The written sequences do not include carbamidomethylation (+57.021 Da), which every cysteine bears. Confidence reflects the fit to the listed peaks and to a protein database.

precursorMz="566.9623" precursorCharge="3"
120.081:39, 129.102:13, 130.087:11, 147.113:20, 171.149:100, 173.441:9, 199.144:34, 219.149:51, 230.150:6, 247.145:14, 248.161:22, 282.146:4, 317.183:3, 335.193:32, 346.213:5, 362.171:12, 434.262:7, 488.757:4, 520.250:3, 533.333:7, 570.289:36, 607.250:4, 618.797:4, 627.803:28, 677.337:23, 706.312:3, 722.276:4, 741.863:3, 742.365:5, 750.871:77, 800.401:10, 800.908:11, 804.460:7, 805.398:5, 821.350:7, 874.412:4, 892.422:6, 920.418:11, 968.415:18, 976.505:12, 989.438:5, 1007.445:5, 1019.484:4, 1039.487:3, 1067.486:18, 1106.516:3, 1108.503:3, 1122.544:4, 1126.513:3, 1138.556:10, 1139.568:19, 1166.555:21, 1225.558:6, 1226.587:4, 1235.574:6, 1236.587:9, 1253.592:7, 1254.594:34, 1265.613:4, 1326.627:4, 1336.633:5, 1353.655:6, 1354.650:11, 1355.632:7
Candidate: VVFVDYGDRDVVSTK, probability 99%
Modified residues: none
Error: +1.5 ppm
Intensity explained: 81%
Protein: Tudor domain-containing protein 6 (Tdrd6, P61407)
Position in protein: 853-867
Observed mass: 1697.865 Da
Residues whose order the peaks leave open: G7-D8, R9-D10
Fragment ions:
171.149 → a2
750.871 → y13++
219.149 → int(VF-CO)
120.081 → Imm-F
570.289 → y10++
1254.594 → y11
199.144 → b2
335.193 → y3
627.803 → y11++
677.337 → y12++
248.161 → y2
1166.555 → b10
147.113 → y1
1139.568 → y10
247.145 → int(VF)
129.102 → y1-H2O
362.171 → int(FVD)
976.505 → y9
130.087 → y1-NH3
800.908 → y14++ iso1
800.401 → y14++
1138.556 → a10
1236.587 → y11-H2O
434.262 → y4
533.333 → y5
804.460 → y7
1353.655 → y12
230.150 → y2-H2O
742.365 → y13-NH3++
1336.633 → y12-NH3
346.213 → b3
618.797 → y11-H2O++
1265.613 → b11
1122.544 → y10-NH3
488.757 → y9++
741.863 → y13-H2O++
317.183 → y3-H2O

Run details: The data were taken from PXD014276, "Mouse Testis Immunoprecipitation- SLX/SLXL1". The sample derives from Mus musculus. The sample: material: testis lysate; treatment: SLX/SLXL1 antibody immunoprecipitation. Proteolytic enzyme: trypsin. Fragmentation was carried out by HCD.